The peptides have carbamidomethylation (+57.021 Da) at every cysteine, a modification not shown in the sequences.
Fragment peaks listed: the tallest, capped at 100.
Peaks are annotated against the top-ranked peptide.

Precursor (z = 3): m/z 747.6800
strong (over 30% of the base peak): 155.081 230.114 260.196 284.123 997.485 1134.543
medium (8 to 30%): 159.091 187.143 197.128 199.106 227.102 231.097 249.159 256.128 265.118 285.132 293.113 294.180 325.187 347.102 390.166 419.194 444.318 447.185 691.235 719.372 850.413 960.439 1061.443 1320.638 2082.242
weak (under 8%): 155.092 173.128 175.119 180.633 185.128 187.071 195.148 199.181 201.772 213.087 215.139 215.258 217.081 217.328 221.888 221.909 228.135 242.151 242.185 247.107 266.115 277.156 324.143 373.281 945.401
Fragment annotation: y2 +IK at 260.196, y3 +L at 373.281, y3^2 at 187.143, y4 +A at 444.318, y6 +CD at 719.372, y7 +M at 850.413, y8 +F at 997.485, y9 +H at 1134.543, b2 +GP at 155.081, b3 +E at 284.123, b4 +Y at 447.185, y2-H2O at 242.185, b3-H2O at 266.115, a3 at 256.128, a4 at 419.194, internal-AL at 185.128, internal-DA at 187.071, internal-LT-H2O at 197.128, internal-PE-CO at 199.106, internal-LT at 215.139, internal-PE at 227.102, internal-TQ at 230.114, internal-YL-CO at 249.159, internal-EY-CO at 265.118, internal-YL at 277.156, internal-HF at 285.132, internal-EY at 293.113, internal-WH at 324.143, internal-CDA at 347.102, internal-PEY at 390.166, imm. W at 159.091
Assignment: GPEYLTQMWHFMCDALIK picked at isotope +1
ID confidence: 0.75
Runners-up: GPEYLTQ(deam)MWHFMCDALIK (0.15)
Either deamidation, or the instrument picked a heavier isotope.
Taxon: Homo sapiens

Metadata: The sample was prepared from Homo sapiens. Sample conditions: material: colon mucosa biopsy (sigmoid); clinical group: ulcerative colitis (non-inflamed tissue); method: nanoLC C18, Q Exactive Plus, positive DDA, label-free. Proteins were proteolysed with trypsin. Ion dissociation was performed by HCD.